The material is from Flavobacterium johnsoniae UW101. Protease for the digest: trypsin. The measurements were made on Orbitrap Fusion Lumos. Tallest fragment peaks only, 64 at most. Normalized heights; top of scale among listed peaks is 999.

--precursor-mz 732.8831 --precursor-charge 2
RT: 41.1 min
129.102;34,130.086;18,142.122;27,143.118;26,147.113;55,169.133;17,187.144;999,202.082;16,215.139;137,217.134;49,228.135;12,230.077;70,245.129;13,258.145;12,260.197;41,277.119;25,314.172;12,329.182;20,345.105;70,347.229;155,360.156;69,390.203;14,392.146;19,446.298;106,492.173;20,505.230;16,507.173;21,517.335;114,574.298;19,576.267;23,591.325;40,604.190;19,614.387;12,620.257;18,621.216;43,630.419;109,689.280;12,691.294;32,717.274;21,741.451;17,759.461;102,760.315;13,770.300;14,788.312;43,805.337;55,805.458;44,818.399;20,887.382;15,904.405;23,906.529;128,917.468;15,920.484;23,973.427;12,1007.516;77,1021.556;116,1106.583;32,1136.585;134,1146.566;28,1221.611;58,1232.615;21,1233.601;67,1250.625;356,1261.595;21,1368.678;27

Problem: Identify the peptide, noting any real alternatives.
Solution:
1. TINDDFELAVSLK: very strong

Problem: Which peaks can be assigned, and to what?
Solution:
147.113	y1 +K
260.197	y2 +L
347.229	y3 +S
446.298	y4 +V
517.335	y5 +A
630.419	y6 +L
759.461	y7 +E
906.529	y8 +F
1021.556	y9 +D
1136.585	y10 +D
1250.625	y11 +N
215.139	b2 +TI
329.182	b3 +N
129.102	y1-H2O
130.086	y1-NH3
741.451	y7-H2O
1232.615	y11-H2O
1233.601	y11-NH3
689.280	b6-NH3
187.144	a2
202.082	int ND-CO
228.135	int IN
230.077	int ND
258.145	int AVS
277.119	int FE
314.172	int ELA
345.105	int NDD
390.203	int FEL
392.146	int DFE
492.173	int NDDF
505.230	int DFEL
507.173	int DDFE

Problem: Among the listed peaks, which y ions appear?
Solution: y1, y2, y3, y4, y5, y6, y7, y8, y9, y10 and y11.

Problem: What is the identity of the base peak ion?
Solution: At m/z 187.144: a2, corresponding to the first 2 residues (TI), charge 1+, minus CO.